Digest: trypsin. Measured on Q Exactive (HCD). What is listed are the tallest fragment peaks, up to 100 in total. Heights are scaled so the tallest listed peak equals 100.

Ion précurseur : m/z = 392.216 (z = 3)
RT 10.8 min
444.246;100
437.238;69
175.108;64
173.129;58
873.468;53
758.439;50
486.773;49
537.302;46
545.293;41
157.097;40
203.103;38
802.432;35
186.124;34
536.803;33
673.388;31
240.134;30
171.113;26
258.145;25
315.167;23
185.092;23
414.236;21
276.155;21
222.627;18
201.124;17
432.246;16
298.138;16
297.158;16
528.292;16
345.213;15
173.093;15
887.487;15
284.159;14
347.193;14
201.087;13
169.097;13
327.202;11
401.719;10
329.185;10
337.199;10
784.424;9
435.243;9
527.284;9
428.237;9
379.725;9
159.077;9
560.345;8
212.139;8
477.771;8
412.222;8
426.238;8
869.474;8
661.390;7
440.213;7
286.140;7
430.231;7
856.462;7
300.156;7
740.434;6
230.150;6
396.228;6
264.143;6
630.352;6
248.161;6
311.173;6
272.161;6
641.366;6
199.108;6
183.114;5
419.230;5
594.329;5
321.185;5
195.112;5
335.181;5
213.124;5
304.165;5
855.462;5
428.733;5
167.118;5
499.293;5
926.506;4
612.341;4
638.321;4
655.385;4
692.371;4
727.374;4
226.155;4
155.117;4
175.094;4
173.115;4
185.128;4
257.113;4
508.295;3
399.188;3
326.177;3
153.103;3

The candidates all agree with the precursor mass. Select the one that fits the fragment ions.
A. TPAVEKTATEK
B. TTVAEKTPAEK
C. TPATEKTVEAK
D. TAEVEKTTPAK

Result: B, TTVAEKTPAEK. The b and y ion matches total 3 for A, 15 for B, 3 for C and 2 for D.

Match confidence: 99%
Identified fragments:
ion	m/z
y2	276.155
y3	347.193
y4	444.246
y4++	222.627
y5	545.293
y6	673.388
y6++	337.199
y7	802.432
y7++	401.719
y8	873.468
y8++	437.238
y9++	486.773
y10++	537.302
b2	203.103
b6	630.352
y2-H2O	258.145
y3-H2O	329.185
y4-H2O	426.238
y5-H2O	527.284
y5-H2O++	264.143
y6-H2O	655.385
y7-H2O	784.424
y8-H2O	855.462
y8-H2O++	428.237
y9-H2O++	477.771
y10-H2O++	528.292
b2-H2O	185.092
b3-H2O	284.159
b6-H2O	612.341
a2	175.108
int(PA)	169.097
int(VA)	171.113
int(AE-CO)	173.093
int(TV-CO)	173.129
int(TV-H2O)	183.114
int(TP)	199.108
int(AE)	201.087
int(TV)	201.124
int(KT-H2O)	212.139
int(KT)	230.150
int(TVA)	272.161
int(PAE)	298.138
int(VAE)	300.156
int(KTP)	327.202
int(TPAE)	399.188
int(AEKT)	430.231
Apparently also in the isolation window: VGKEPTKSPTK, charge 3, m/z 391.23; its peaks: b2 157.097, y2 248.161, y3 345.213, b4 414.236, y4 432.246, y5 560.345, y6 661.390, b7 740.434, y7 758.439, y8 887.487